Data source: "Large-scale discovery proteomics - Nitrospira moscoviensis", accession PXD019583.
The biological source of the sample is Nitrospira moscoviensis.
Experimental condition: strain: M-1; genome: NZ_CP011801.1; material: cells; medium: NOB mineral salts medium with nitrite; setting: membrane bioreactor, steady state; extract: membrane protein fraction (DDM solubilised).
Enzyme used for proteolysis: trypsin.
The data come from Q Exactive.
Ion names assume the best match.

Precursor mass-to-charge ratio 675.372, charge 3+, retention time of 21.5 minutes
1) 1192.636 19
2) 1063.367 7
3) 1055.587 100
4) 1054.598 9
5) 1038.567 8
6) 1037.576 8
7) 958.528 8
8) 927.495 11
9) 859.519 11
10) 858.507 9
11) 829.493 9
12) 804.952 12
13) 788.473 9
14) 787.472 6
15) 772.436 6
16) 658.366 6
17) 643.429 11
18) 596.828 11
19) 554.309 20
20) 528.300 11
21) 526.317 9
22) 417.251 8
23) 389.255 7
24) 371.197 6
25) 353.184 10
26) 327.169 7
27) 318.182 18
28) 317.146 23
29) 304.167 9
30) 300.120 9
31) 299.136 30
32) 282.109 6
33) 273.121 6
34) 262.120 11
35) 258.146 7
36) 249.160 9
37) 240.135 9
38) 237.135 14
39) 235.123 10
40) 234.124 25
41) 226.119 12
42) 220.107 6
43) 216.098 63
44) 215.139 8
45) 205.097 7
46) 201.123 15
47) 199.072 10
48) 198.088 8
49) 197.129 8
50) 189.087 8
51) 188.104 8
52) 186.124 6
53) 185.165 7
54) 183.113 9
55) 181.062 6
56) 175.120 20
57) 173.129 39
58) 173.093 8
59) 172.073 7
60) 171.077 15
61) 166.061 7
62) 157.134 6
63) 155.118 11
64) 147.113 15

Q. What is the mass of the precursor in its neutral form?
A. It comes to 2023.094 Da, via (m/z − 1.00728) × 3.

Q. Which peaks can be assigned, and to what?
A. 147.113 y1 +K; 643.429 y5; 829.493 y7 +AN[Deamidated]; 958.528 y8 +E; 1055.587 y9 +P; 528.300 y9^2; 1192.636 y10 +H; 596.828 y10^2; 804.952 y14^2; 216.098 b2 +TN; 317.146 b3 +T; 1037.576 y9-18; 1038.567 y9-17; 198.088 b2-18; 199.072 b2-17; 299.136 b3-18; 300.120 b3-17; 188.104 a2; 173.129 int. TV-28; 183.113 int. TV-18; 201.123 int. TV; 205.097 int. GF; 237.135 int. VH; 240.135 int. TVG-18; 258.146 int. TVG; 304.167 int. VGF; 318.182 int. GFI; 417.251 int. VGFI

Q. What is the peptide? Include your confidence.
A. TNTVGFIVHPEAN[Deamidated]RVQIK
Reliability: 95%
Competing matches: -

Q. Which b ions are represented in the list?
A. b2 and b3.

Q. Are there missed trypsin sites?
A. Yes, 1; the enzyme did not cut after R14.

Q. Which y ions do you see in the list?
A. y1, y5, y7, y8, y9, y10 and y14.

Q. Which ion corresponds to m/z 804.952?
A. m/z 804.952 is identified as y14^2, representing the last 14 residues (GFIVHPEANRVQIK), charge 2+.